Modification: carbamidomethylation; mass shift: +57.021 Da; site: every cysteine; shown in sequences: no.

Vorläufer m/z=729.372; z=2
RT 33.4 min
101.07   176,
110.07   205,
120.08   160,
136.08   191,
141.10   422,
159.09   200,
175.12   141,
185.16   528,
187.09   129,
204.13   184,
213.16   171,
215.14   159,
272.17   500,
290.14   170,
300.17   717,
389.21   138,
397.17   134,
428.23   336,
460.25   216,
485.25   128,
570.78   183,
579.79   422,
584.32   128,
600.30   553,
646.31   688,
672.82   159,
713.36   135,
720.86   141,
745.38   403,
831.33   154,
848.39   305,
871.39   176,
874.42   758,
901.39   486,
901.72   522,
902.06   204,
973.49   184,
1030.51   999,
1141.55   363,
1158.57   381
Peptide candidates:
1. LWQGVEVGEAGQGK - confident
Molecular formula: C64H100N18O21
Intensity explained: 61%
Backbone bonds with an ion: 10 of 13
From protein: Basement membrane-specific heparan sulfate proteoglycan core protein (HSPG2, P98160)
Organism: Homo sapiens
Order not fixed by the main ion series: G8-E9, G11-Q12, G13-K14
Fragment ions: 101.07 is immonium Q, 159.09 is immonium W, 204.13 is y(2), 272.17 is a(2), 300.17 is b(2), 389.21 is y(4), 428.23 is b(3), 460.25 is y(5), 485.25 is b(4), 570.78 is y(12)-H2O++, 579.79 is y(12)++, 584.32 is b(5), 646.31 is y(7), 672.82 is y(13)++, 713.36 is b(6), 720.86 is parent-NH3++, 745.38 is y(8), 874.42 is y(9), 973.49 is y(10), 1030.51 is y(11), 1141.55 is y(12)-NH3, 1158.57 is y(12)

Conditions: The sample originates from Homo sapiens. Trypsin digestion, strong anion exchange enrichment with 0.4/0.8/1.6 M NaCl elution, chondroitinase ABC partial depolymerization; LC-MS/MS with HCD on Q Exactive (some on Orbitrap Fusion); variable collision energy and sodium adducts. Sample conditions: material: urine. Fragmentation type: HCD.